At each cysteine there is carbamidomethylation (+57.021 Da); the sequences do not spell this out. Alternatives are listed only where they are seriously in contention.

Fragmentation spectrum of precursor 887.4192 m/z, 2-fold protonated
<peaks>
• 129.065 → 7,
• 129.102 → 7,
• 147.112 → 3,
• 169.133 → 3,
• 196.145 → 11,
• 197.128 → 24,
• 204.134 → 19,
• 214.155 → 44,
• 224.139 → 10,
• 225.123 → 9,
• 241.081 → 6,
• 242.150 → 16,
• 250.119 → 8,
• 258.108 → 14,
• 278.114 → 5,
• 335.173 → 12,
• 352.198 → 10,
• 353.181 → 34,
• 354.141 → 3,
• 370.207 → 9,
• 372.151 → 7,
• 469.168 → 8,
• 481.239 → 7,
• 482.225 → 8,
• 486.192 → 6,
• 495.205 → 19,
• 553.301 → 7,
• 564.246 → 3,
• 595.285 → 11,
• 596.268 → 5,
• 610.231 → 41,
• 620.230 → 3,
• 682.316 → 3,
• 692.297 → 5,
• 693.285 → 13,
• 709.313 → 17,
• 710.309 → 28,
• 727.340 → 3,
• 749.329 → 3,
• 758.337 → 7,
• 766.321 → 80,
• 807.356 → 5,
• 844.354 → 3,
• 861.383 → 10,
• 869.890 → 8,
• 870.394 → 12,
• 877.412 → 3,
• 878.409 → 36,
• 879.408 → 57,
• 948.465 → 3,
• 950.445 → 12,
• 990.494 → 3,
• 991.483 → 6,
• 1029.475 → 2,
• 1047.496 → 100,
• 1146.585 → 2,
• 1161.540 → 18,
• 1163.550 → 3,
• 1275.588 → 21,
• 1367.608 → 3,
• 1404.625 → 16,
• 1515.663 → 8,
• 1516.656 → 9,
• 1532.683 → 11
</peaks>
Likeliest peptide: QIQENNPALGVDCMGK
Estimated confidence: 99%
Mods: only the fixed ones
Formula: C72H120N22O26S2
Calculated monoisotopic mass: 1772.8186 Da
Precursor mass error: +3.0 ppm
Explained intensity: 82%
Backbone bonds with an ion: 13 of 15
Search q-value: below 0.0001
Source protein: T-complex protein 1 subunit epsilon (NEZAVI_LOCUS10642, A0A9P0HFU7)
Location: 482-497
Organism: Nezara viridula
Precursor neutral mass: 1772.824 Da
Order taken from the database: Q1-I2, G10-V11
Peak annotations: 129.102 = y1-H2O, 147.112 = y1, 204.134 = y2, 214.155 = a2, 224.139 = b2-H2O, 225.123 = b2-NH3, 242.150 = b2, 258.108 = internal QE, 335.173 = y3, 352.198 = b3-H2O, 353.181 = b3-NH3, 354.141 = internal QEN-H2O, 370.207 = b3, 372.151 = internal QEN, 481.239 = b4-H2O, 482.225 = b4-NH3, 486.192 = internal QENN, 495.205 = y4, 553.301 = internal PALGVD, 595.285 = b5-H2O, 596.268 = b5-NH3, 610.231 = y5, 710.309 = b6-NH3, 727.340 = b6, 758.337 = y14-NH3++, 766.321 = y7, 807.356 = b7-NH3, 877.412 = b8-H2O, 878.409 = p-H2O++, 879.408 = y8, 950.445 = y9, 990.494 = b9-H2O, 991.483 = b9-NH3, 1029.475 = y10-H2O, 1047.496 = y10, 1146.585 = b11-H2O, 1161.540 = y11, 1275.588 = y12, 1404.625 = y13, 1515.663 = y14-NH3, 1516.656 = y14-NH3 M+1, 1532.683 = y14

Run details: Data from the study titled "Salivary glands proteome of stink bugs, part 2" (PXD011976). The analysed material came from Nezara viridula. Conditions of this sample: material: salivary glands; sex and stage: mature female; extract: soluble protein extract, trypsin digest. The proteins had been digested by trypsin. Recorded on Q Exactive Plus.